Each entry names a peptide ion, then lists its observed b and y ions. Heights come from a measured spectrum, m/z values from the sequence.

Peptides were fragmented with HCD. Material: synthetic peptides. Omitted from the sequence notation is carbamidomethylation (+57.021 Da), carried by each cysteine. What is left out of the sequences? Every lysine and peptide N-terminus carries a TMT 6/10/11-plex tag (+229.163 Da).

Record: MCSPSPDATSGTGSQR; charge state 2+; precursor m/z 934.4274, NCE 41
> 175.119 (0.54) = y1
> 303.178 (0.07) = y2
> 361.211 (0.65) = b1
> 390.210 (0.04) = y3
> 447.231 (0.14) = y4
> 521.241 (0.64) = b2
> 548.279 (0.06) = y5
> 605.300 (0.11) = y6
> 608.273 (0.51) = b3
> 692.332 (0.09) = y7
> 792.358 (0.38) = b5
> 793.380 (0.14) = y8
> 864.417 (1.00) = y9
> 979.444 (0.07) = y10
> 1004.438 (0.37) = b7
> 1075.475 (0.11) = b8
> 1076.497 (0.23) = y11
> 1163.529 (0.08) = y12
> 1176.523 (0.06) = b9
> 1260.582 (0.26) = y13
> 1347.614 (0.11) = y14
> 1507.644 (0.11) = y15

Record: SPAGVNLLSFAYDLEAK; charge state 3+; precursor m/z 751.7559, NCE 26
> 317.202 (0.05) = b1
> 376.276 (1.00) = y1
> 447.313 (0.97) = y2
> 485.292 (0.05) = b3
> 576.355 (0.95) = y3
> 593.321 (0.05) = y8^2
> 641.382 (0.24) = b5
> 689.440 (0.38) = y4
> 755.425 (0.47) = b6
> 804.466 (0.70) = y5
> 868.509 (0.32) = b7
> 967.530 (0.79) = y6
> 981.593 (0.47) = b8
> 1038.567 (0.31) = y7
> 1068.625 (0.27) = b9
> 1185.635 (0.12) = y8
> 1215.693 (0.09) = b10
> 1272.667 (0.27) = y9
> 1286.731 (0.16) = b11

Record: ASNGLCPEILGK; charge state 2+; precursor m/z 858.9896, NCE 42
> 301.207 (0.82) = b1
> 376.276 (0.64) = y1
> 388.239 (0.47) = b2
> 433.297 (0.89) = y2
> 502.282 (0.51) = b3
> 546.381 (0.59) = y3
> 559.304 (1.00) = b4
> 659.465 (0.23) = y4
> 672.388 (0.58) = b5
> 832.418 (0.45) = b6
> 885.561 (0.39) = y6
> 1045.591 (0.10) = y7
> 1058.514 (0.23) = b8
> 1171.598 (0.07) = b9

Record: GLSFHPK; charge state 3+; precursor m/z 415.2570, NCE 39
> 237.168 (0.14) = y2^2
> 287.192 (0.10) = b1
> 305.697 (0.02) = y3^2
> 376.276 (0.48) = y1
> 400.276 (0.28) = b2
> 473.328 (1.00) = y2
> 487.308 (0.82) = b3
> 634.376 (0.26) = b4
> 771.435 (0.01) = b5

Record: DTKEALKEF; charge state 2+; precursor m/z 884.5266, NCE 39
> 345.197 (1.00) = b1
> 446.245 (0.26) = b2
> 466.776 (0.14) = b4^2
> 502.295 (0.12) = b5^2
> 558.837 (0.06) = b6^2
> 652.387 (0.59) = y3
> 661.908 (0.11) = y7^2
> 712.432 (0.90) = y8^2
> 737.466 (0.38) = b7^2
> 765.471 (0.26) = y4
> 801.987 (0.36) = b8^2
> 803.503 (0.32) = b3
> 836.508 (0.38) = y5
> 932.545 (0.70) = b4
> 965.551 (0.15) = y6
> 1003.582 (0.57) = b5
> 1116.667 (0.37) = b6
> 1423.856 (0.08) = y8

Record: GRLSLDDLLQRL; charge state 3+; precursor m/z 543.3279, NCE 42
> 132.102 (0.02) = y1
> 222.150 (0.11) = b2^2
> 278.692 (0.02) = b3^2
> 287.192 (0.01) = b1
> 288.203 (0.04) = y2
> 322.208 (0.03) = b4^2
> 378.750 (0.02) = b5^2
> 416.262 (0.15) = y3
> 436.264 (0.33) = b6^2
> 443.293 (0.01) = b2
> 493.777 (1.00) = b7^2
> 529.346 (0.29) = y4
> 550.319 (0.27) = b8^2
> 606.861 (0.12) = b9^2
> 642.430 (0.19) = y5
> 670.890 (0.07) = b10^2
> 671.396 (0.04) = y11^2
> 757.457 (0.13) = y6
> 871.520 (0.01) = b6
> 872.484 (0.10) = y7
> 985.568 (0.02) = y8
> 986.547 (0.06) = b7
> 1072.600 (0.03) = y9
> 1099.631 (0.02) = b8
> 1185.684 (0.02) = y10

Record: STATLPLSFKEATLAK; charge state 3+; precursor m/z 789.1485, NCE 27
> 317.202 (0.19) = b1
> 376.276 (0.38) = y1
> 418.250 (0.12) = b2
> 447.313 (0.31) = y2
> 489.287 (0.12) = b3
> 560.397 (0.19) = y3
> 590.335 (0.19) = b4
> 609.895 (0.19) = y7^2
> 661.445 (0.19) = y4
> 683.429 (0.19) = y8^2
> 703.419 (0.50) = b5
> 726.945 (0.19) = y9^2
> 732.482 (0.25) = y5
> 752.961 (0.38) = b10^2
> 817.482 (0.56) = b11^2
> 832.013 (1.00) = y11^2
> 853.000 (0.38) = b12^2
> 861.524 (0.19) = y6
> 888.555 (0.19) = y12^2
> 903.524 (0.31) = b13^2
> 939.079 (0.25) = y13^2
> 960.066 (0.38) = b14^2
> 974.598 (0.19) = y14^2
> 995.585 (0.25) = b15^2
> 1025.122 (0.25) = y15^2

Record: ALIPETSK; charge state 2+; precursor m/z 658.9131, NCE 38
> 301.207 (0.47) = b1
> 376.276 (0.11) = y1
> 395.729 (0.02) = y5^2
> 414.291 (1.00) = b2
> 463.308 (0.10) = y2
> 527.375 (0.52) = b3
> 564.355 (0.15) = y3
> 693.398 (0.04) = y4
> 753.471 (0.02) = b5
> 790.451 (0.62) = y5
> 903.535 (0.06) = y6
> 1016.619 (0.03) = y7

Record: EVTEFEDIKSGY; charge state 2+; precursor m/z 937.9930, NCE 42
> 359.213 (1.00) = b1
> 458.281 (0.48) = b2
> 559.329 (0.32) = b3
> 683.393 (0.30) = y4
> 688.371 (0.58) = b4
> 775.429 (0.06) = b9^2
> 796.477 (0.41) = y5
> 835.440 (0.20) = b5
> 911.504 (0.10) = y6
> 964.482 (0.16) = b6
> 1040.546 (0.07) = y7
> 1079.509 (0.92) = b7
> 1187.615 (0.09) = y8
> 1192.594 (0.12) = b8
> 1417.705 (0.06) = y10

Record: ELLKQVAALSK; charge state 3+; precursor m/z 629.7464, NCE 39
> 359.213 (0.34) = b1
> 376.276 (0.22) = y1
> 463.308 (0.49) = y2
> 471.823 (0.38) = b4^2
> 472.297 (0.22) = b2
> 473.300 (0.04) = y7^2
> 535.852 (0.96) = b5^2
> 576.392 (0.35) = y3
> 585.381 (1.00) = b3
> 620.905 (0.72) = b7^2
> 647.429 (0.46) = y4
> 651.929 (0.17) = y8^2
> 656.424 (0.54) = b8^2
> 708.471 (0.17) = y9^2
> 712.966 (0.23) = b9^2
> 718.466 (0.62) = y5
> 756.482 (0.10) = b10^2
> 765.013 (0.21) = y10^2
> 817.534 (0.17) = y6
> 942.639 (0.03) = b4
> 945.593 (0.11) = y7
> 1070.697 (0.02) = b5
> 1240.803 (0.03) = b7